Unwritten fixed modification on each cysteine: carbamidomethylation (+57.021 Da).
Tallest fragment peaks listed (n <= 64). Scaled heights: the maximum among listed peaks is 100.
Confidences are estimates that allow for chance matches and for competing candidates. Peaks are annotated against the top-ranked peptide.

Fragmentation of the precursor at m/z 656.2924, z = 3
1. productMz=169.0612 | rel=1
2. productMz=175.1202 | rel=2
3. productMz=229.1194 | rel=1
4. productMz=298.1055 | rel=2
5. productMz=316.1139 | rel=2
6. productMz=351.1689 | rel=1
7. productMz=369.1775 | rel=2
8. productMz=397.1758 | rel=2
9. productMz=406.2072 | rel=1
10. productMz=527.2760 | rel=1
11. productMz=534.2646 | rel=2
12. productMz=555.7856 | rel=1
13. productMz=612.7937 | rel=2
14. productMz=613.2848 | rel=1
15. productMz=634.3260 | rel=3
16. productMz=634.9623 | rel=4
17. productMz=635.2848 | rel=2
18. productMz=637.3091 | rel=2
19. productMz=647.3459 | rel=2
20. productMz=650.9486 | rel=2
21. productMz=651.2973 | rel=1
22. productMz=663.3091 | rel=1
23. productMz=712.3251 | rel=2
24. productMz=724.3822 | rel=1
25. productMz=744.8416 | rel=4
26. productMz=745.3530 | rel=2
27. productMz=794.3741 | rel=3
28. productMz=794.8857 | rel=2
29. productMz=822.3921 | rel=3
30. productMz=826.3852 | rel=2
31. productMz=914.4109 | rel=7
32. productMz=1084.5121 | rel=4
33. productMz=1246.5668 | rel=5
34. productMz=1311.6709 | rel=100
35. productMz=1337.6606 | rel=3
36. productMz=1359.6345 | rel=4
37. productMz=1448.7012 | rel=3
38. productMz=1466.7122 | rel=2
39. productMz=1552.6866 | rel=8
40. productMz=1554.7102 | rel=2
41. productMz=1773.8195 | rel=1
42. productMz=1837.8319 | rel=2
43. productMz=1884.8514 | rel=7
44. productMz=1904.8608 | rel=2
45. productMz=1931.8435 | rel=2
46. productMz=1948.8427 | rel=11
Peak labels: y1 (175.1202) | y4 (406.2072) | y5 (534.2646) | y6 (663.3091) | y8 (914.4109) | y10 (1084.5121) | y14 (1552.6866) | y15(2+) (826.3852) | y17 (1837.8319) | b3 (316.1139) | y13-CH4SO (1337.6606) | y17-CH4SO (1773.8195) | b2-H2O (169.0612) | b3-H2O (298.1055) | b4-H2O (397.1758) | precursor-CH4SO(3+) (634.9623)
Possible identities:
1. EGEVEIGM[+15.9949]GIHNEQGSSR and a sodium ion in place of a proton (+21.982 Da), position not fixed by the fragments | fairly confident, 90%
Protein match: Dihydroxyacetone kinase (SMACR_02626, A0A8S9A4M4) | Precursor neutral mass: 1965.855 Da

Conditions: Derived from Sordaria macrospora. Digestion protease: trypsin. Instrument for these spectra: Q Exactive HF. Processing: isotope clusters collapsed and converted to charge 1; other peaks left as measured.